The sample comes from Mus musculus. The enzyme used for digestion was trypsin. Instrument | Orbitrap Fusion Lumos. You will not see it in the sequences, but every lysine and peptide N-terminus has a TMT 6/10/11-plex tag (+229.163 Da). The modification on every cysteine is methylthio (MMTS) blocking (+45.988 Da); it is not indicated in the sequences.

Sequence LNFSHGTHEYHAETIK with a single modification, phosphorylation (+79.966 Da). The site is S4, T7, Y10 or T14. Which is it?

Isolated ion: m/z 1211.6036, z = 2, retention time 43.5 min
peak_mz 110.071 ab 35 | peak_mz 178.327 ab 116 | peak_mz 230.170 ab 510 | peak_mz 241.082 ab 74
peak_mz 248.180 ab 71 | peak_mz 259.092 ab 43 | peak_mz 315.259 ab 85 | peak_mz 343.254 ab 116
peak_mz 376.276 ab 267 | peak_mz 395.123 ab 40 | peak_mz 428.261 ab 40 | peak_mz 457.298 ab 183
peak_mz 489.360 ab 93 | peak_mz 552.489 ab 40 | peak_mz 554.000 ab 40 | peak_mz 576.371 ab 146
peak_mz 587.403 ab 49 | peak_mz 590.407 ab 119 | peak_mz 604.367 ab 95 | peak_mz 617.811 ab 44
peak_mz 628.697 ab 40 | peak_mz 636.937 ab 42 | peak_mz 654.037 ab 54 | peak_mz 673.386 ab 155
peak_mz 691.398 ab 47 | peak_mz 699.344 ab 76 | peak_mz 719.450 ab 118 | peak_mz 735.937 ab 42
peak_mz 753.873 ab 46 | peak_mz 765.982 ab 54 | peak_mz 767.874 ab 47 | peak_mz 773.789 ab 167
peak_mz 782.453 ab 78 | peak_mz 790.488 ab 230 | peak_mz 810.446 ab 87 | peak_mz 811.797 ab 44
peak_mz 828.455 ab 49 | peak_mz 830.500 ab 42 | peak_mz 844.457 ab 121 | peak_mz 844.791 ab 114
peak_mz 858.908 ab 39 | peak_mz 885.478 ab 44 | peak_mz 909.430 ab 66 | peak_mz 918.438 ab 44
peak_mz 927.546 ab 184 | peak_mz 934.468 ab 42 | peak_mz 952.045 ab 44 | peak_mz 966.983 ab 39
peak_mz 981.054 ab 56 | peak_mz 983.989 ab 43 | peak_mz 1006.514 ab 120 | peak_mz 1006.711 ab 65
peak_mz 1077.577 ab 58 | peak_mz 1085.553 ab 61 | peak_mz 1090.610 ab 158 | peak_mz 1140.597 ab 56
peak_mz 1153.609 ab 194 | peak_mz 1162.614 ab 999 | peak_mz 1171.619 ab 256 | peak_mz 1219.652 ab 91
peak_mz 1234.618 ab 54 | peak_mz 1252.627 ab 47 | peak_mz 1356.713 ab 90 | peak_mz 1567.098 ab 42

The residue carrying it is T7: LNFSHGT[+79.9663]HEYHAETIK. Judged by b4+ at 691.398, b5+ at 828.455 and b6+ at 885.478, the fit is to T7 and not to S4. Checked against y7+ at 1090.610, y8+ at 1219.652 and y9+ at 1356.713: T7 fits, no fit for Y10. A fit to y5+ at 790.488, y6+ at 927.546 and y7+ at 1090.610 is obtained with T7 and not with T14.

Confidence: confident
Peak identities:
* 110.071 = immonium H
* 230.170 = intact tag
* 315.259 = a1+
* 343.254 = b1+
* 376.276 = y1+
* 457.298 = b2+
* 489.360 = y2+
* 576.371 = a3+
* 590.407 = y3+
* 604.367 = b3+
* 617.811 = b9-H3PO4++
* 673.386 = b4-H2O+
* 691.398 = b4+
* 699.344 = b10-H3PO4++
* 719.450 = y4+
* 767.874 = b11-H3PO4++
* 790.488 = y5+
* 810.446 = b5-H2O+
* 828.455 = b5+
* 885.478 = b6+
* 918.438 = b14-H3PO4++
* 927.546 = y6+
* 934.468 = y14-H3PO4++
* 1090.610 = y7+
* 1162.614 = precursor-H3PO4++
* 1219.652 = y8+
* 1234.618 = b9-H3PO4+
* 1356.713 = y9+